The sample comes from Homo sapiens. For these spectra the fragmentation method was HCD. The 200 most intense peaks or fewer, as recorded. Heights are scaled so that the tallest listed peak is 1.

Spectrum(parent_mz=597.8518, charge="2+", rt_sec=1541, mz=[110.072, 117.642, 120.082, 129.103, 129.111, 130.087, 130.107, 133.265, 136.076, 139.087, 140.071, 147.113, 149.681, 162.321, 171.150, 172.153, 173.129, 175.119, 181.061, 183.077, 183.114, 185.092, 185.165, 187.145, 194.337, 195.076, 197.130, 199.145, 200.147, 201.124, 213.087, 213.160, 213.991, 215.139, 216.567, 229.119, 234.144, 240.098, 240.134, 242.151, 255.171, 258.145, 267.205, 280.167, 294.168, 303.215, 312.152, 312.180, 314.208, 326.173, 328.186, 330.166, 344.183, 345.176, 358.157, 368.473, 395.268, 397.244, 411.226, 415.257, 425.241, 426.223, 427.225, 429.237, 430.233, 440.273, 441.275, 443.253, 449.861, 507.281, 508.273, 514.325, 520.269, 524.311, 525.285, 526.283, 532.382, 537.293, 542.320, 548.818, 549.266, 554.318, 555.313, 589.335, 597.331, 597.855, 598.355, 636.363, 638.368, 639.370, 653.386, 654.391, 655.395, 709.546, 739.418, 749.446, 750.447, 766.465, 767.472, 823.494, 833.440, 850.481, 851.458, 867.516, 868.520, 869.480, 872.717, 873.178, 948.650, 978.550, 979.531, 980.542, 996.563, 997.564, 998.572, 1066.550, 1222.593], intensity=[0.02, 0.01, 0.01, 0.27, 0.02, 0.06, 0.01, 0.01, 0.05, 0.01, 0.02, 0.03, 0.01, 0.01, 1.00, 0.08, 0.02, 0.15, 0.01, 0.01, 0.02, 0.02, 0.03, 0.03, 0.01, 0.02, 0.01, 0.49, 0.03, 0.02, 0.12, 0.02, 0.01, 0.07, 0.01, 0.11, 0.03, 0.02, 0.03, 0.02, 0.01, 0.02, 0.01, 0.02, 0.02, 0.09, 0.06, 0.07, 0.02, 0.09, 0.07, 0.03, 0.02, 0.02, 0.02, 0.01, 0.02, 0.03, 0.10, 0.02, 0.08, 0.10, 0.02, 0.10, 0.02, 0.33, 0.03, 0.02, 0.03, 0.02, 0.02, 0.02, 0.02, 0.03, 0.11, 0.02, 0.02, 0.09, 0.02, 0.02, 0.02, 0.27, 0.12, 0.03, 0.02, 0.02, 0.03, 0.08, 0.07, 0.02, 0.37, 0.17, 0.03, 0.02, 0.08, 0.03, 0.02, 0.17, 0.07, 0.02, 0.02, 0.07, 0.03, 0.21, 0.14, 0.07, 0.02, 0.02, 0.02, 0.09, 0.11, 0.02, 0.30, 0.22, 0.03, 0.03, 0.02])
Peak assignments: [(147.113, "y1 +K"), (303.215, "y2 +R"), (440.273, "y3 +H"), (554.318, "y4 +N"), (653.386, "y5 +V"), (766.465, "y6 +L"), (867.516, "y7 +T"), (996.563, "y8 +E"), (199.145, "b2 +VV"), (328.186, "b3 +E"), (429.237, "b4 +T"), (542.320, "b5 +L"), (129.103, "y1-H2O"), (130.087, "y1-NH3"), (537.293, "y4-NH3"), (636.363, "y5-NH3"), (749.446, "y6-NH3"), (978.550, "y8-H2O"), (979.531, "y8-NH3"), (411.226, "b4-H2O"), (524.311, "b5-H2O"), (171.150, "a2"), (514.325, "a5"), (589.335, "prec-NH3^2"), (597.855, "prec^2"), (185.165, "internal-LV-CO"), (187.145, "internal-TL-CO"), (197.130, "internal-TL-H2O"), (201.124, "internal-VE-CO"), (213.160, "internal-LV"), (215.139, "internal-TL"), (229.119, "internal-VE"), (294.168, "internal-HR"), (314.208, "internal-TLV"), (326.173, "internal-ETL-H2O"), (330.166, "internal-VET"), (344.183, "internal-ETL"), (443.253, "internal-VETL"), (507.281, "internal-VNHR"), (110.072, "imm. H"), (130.107, "y1-H2O+i"), (172.153, "a2+i"), (200.147, "b2+i"), (441.275, "y3+i"), (598.355, "prec^2+i"), (654.391, "y5+i"), (655.395, "y5+2i"), (750.447, "y6-NH3+i"), (767.472, "y6+i"), (868.520, "y7+i"), (980.542, "y8-NH3+i"), (997.564, "y8+i"), (998.572, "y8+2i")]
Leading candidate: VVETLVNHRK (99%)
Elemental formula: C52H91N17O15 | Explained intensity: 74% | Cleavages seen: 8 of 9 | Taxon: Homo sapiens